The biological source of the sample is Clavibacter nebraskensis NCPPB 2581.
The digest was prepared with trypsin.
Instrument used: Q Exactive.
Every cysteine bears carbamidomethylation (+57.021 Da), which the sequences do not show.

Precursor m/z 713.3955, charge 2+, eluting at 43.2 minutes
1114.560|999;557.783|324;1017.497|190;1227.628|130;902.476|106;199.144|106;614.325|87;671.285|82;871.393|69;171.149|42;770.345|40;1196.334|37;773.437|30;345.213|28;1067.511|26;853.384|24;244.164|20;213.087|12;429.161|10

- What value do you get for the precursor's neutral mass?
  1424.776 Da, the result of (m/z minus 1.00728) times 2.

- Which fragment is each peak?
  171.15 (a2); 199.14 (b2); 213.09 (internal PD); 244.16 (y2); 345.21 (y3); 429.16 (internal PDES); 557.78 (y10^2); 614.33 (y11^2); 671.29 (internal PDESEL); 773.44 (y7); 902.48 (y8); 1017.50 (y9); 1114.56 (y10)

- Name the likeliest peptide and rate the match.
  VVLPDESELVTPK
Conf.: 0.99

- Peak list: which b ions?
  b2.

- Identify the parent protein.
  Penicillin-binding protein (pbpC, A0AAI8ZH46), residues 576 to 588.

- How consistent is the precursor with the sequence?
  m/z calculated: 713.3954. Resulting error: +0.1 ppm.

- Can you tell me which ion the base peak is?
  m/z 1114.560 is assigned as y10, that is, the last 10 residues (PDESELVTPK), charge 1+.